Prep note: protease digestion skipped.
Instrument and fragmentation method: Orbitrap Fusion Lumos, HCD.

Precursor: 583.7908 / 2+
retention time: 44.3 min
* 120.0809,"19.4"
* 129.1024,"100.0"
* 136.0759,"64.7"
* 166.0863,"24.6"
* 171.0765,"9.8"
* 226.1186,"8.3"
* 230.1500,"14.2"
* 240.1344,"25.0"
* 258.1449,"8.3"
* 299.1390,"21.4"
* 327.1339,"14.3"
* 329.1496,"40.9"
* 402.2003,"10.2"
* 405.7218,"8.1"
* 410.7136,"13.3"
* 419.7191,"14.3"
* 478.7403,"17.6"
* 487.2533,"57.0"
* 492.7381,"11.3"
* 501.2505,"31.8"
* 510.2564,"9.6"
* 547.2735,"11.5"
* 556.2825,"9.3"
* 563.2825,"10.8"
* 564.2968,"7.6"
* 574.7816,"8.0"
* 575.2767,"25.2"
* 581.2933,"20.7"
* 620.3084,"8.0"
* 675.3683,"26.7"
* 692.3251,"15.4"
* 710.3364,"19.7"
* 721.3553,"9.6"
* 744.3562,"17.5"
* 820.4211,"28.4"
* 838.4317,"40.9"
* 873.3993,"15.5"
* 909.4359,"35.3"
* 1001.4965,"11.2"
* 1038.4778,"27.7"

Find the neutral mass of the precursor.
The neutral mass is 1165.567 Da, from (m/z − 1.00728) × 2.

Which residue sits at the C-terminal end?
The residue is phenylalanine (F).

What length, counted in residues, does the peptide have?
The peptide is 9 residues long.

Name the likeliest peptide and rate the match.
KESTTKYYF
Certainty: 99%
Close rivals: none

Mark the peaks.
{"120.0809": "Imm-F", "136.0759": "Imm-Y", "166.0863": "y1+", "230.1500": "a2+", "240.1344": "b2-H2O+", "258.1449": "b2+", "299.1390": "int YY-CO", "327.1339": "int YY", "329.1496": "y2+", "410.7136": "b7-H2O++", "419.7191": "b7++", "492.7381": "b8-NH3++", "501.2505": "b8++", "547.2735": "b5+", "574.7816": "prec-H2O++", "575.2767": "prec-NH3++", "620.3084": "y4+", "675.3683": "b6+", "721.3553": "y5+", "820.4211": "b7-H2O+", "838.4317": "b7+", "909.4359": "y7+", "1001.4965": "b8+", "1038.4778": "y8+"}

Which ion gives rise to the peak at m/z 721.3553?
m/z 721.3553 = y5+; the last 5 residues (TKYYF), charge 1+.